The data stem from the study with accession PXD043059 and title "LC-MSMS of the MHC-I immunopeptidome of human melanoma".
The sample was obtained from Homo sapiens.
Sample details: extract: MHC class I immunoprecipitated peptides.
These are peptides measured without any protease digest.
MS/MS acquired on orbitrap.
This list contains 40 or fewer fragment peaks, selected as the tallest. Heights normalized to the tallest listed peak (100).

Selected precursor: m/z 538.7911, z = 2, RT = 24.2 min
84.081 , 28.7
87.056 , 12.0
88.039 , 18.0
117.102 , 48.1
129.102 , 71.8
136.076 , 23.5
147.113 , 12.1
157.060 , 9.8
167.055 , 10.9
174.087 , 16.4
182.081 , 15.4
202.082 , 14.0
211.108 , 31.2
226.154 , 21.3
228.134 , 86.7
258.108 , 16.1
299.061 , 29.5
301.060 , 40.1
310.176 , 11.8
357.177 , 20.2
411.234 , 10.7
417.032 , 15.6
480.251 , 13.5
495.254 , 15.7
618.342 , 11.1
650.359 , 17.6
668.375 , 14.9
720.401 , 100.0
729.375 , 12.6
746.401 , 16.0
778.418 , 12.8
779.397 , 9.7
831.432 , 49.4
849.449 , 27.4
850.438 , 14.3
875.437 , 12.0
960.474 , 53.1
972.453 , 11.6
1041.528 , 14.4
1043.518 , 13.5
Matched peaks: K-NH3 immonium at 84.08, Y immonium at 136.08, y1+ at 182.08, b2-NH3+ at 211.11, int PK at 226.15, b2+ at 228.13, int QE at 258.11, y2+ at 310.18, b3+ at 357.18, int PKGQ at 411.23, y8-H2O++ at 480.25, y4+ at 495.25, y6+ at 720.40, y7-H2O+ at 831.43, y7+ at 849.45, y8-NH3+ at 960.47
Possible identities:
1. VQEPKGQKY (very high, 99%)
Elemental formula: C48H77N13O15 | Calculated monoisotopic mass: 1075.5662 Da | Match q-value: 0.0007 | Protein: DNA topoisomerase 2-binding protein 1 (TOPBP1, Q92547) | Residues: 243-251 | Precursor neutral mass: 1075.568 Da | Residues the ladder does not order: V1-Q2, P4-K5, G6-Q7